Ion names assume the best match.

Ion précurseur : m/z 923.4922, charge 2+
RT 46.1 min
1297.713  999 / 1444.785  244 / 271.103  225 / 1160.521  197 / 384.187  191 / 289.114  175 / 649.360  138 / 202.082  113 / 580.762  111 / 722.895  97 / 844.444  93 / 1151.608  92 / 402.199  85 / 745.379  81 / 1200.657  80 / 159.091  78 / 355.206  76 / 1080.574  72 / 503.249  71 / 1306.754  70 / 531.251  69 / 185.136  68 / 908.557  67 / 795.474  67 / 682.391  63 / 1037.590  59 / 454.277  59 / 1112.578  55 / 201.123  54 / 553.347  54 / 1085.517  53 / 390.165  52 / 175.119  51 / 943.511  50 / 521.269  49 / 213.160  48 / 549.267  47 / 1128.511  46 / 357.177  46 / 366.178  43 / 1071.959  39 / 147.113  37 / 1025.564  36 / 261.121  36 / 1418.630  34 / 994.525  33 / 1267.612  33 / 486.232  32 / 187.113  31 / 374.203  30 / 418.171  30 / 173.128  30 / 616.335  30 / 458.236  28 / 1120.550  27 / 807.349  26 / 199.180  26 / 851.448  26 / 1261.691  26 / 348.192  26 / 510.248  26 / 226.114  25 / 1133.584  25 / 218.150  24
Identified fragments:
147.113: y1
201.123: y2-NH3
202.082: b2
218.150: y2
261.121: a3
271.103: b3-H2O
289.114: b3
348.192: SLF internal
355.206: y3
374.203: a4
384.187: b4-H2O
390.165: PYE internal
402.199: b4
454.277: y4
503.249: PYEL internal
521.269: a5
531.251: b5-H2O
549.267: b5
553.347: y5
616.335: PYELL internal
649.360: y11 2+
682.391: y6
722.895: y12 2+
745.379: PYELLE internal
795.474: y7
908.557: y8
1037.590: y9
1200.657: y10
1297.713: y11
1444.785: y12
Putative peptide: SNSLFPYELLEVVHAK
ID confidence: 0.99
Molecular formula: C86H132N20O25
Calculated monoisotopic mass: 1844.9672 Da
Share of listed intensity explained: 67%
Bond coverage: 14 of 15
Order not shown by the fragments: S1-N2

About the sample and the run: Species sampled: Arabidopsis thaliana. Sample details: strain: PSB-D; material: cell suspension culture. Protease for the digest: trypsin. Measurements were performed with Q Exactive as the instrument.